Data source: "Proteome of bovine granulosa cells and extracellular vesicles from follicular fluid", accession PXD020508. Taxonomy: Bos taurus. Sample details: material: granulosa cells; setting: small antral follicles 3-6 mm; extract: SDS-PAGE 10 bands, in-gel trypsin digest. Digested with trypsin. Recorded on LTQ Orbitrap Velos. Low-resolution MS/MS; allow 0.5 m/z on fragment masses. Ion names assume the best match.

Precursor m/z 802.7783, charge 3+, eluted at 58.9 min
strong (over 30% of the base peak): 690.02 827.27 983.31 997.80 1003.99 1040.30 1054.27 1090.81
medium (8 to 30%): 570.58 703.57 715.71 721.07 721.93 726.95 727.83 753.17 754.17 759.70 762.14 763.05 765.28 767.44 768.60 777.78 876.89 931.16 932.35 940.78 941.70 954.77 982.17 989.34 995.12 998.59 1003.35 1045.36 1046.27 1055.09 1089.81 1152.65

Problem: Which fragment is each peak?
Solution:
570.58 → y10++
721.07 → y12++
777.78 → y13++
827.27 → y14++
876.89 → y15++
940.78 → y16++
997.80 → y17++
1054.27 → y18++
1089.81 → y19++
726.95 → y19+++
1152.65 → b10+

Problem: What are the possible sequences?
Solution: NNALNQVVLWDKIVLRGDNPK (very high)

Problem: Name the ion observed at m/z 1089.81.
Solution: The identity of the m/z 1089.81 peak is y19++: the last 19 residues (ALNQVVLWDKIVLRGDNPK), charge 2+.